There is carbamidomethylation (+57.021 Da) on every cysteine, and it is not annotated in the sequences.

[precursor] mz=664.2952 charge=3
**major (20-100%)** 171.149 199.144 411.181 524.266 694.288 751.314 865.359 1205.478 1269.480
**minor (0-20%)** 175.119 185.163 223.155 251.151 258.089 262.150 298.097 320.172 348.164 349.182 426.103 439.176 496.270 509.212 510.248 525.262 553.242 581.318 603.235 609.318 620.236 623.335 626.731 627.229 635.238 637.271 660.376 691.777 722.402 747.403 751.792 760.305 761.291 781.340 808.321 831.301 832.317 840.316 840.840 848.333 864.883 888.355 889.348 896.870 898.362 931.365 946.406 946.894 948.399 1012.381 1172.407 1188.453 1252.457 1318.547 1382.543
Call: VVICHLPCM(ox)NGGQCSSR
Probability correct: 0.99
Modifications: oxidation on M9 | Monoisotopic mass: 1989.8641 Da | Precursor mass error: -0.2 ppm | Share of listed intensity explained: 82% | From protein: Latent-transforming growth factor beta-binding protein 1 (Ltbp1, Q8CG19) | Residues: 392-408 | Organism: Mus musculus | Measured neutral mass: 1989.864 Da | Stretches of unproven order: none
Fragment assignments:
- 175.119: y1
- 262.150: y2
- 349.182: y3
- 509.212: y4
- 637.271: y5
- 694.288: y6
- 751.314: y7
- 865.359: y8
- 1012.381: y9
- 1172.407: y10
- 1269.480: y11
- 635.238: y11²⁺
- 1382.543: y12
- 691.777: y12²⁺
- 760.305: y13²⁺
- 840.316: y14²⁺
- 896.870: y15²⁺
- 946.406: y16²⁺
- 199.144: b2
- 609.318: b5
- 722.402: b6
- 620.236: y5-NH3
- 848.333: y8-NH3
- 948.399: y9-CH4SO
- 1205.478: y11-CH4SO
- 1252.457: y11-NH3
- 626.731: y11-NH3²⁺
- 751.792: y13-NH3²⁺
- 888.355: y15-NH3²⁺
- 171.149: a2
- 581.318: a5
- 223.155: HL-CO internal
- 251.151: HL internal
- 258.089: PC internal
- 298.097: CH internal
- 411.181: ICH internal
- 510.248: VICH internal
- 524.266: ICHL internal
- 627.229: y11-NH3²⁺ iso1

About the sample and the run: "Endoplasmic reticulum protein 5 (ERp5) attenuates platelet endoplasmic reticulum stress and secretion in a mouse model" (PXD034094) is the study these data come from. Taxonomy: Mus musculus. The digestion used trypsin. Acquired on Q Exactive HF with HCD.